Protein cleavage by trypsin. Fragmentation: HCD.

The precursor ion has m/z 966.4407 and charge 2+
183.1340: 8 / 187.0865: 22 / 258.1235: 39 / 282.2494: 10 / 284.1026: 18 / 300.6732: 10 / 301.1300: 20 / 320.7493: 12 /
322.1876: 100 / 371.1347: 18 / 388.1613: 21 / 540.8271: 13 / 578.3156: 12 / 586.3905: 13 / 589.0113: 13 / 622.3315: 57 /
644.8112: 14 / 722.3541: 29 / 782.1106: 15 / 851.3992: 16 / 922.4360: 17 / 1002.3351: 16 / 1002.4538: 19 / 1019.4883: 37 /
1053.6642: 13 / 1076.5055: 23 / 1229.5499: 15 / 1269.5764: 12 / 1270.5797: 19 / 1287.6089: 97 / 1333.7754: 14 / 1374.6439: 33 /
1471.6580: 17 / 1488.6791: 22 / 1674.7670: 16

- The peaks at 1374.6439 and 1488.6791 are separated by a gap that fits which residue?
  gap=114.0352; residue=asparagine (N); residue mass=114.0429

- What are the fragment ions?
  * 322.1876 = y2+ +FR
* 622.3315 = y5+ +GKD
* 851.3992 = y7+ +ND
* 922.4360 = y8+ +A
* 1019.4883 = y9+ +P
* 1076.5055 = y10+ +G
* 1287.6089 = y12+ +PN
* 1374.6439 = y13+ +S
* 1488.6791 = y14+ +N
* 1674.7670 = y15+ +W
* 258.1235 = b2+ +AW
* 1002.4538 = y9-NH3+
* 1270.5797 = y12-NH3+
* 1471.6580 = y14-NH3+
* 301.1300 = internal WN
* 388.1613 = internal WNS

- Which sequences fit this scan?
  AWWNSPNGPANDGKDFR
Match probability: 99%

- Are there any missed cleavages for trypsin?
  Yes, 1; the enzyme did not cut after K14.

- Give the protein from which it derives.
  Porin domain-containing protein (CT0893, Q8KE01), residues 238 to 254.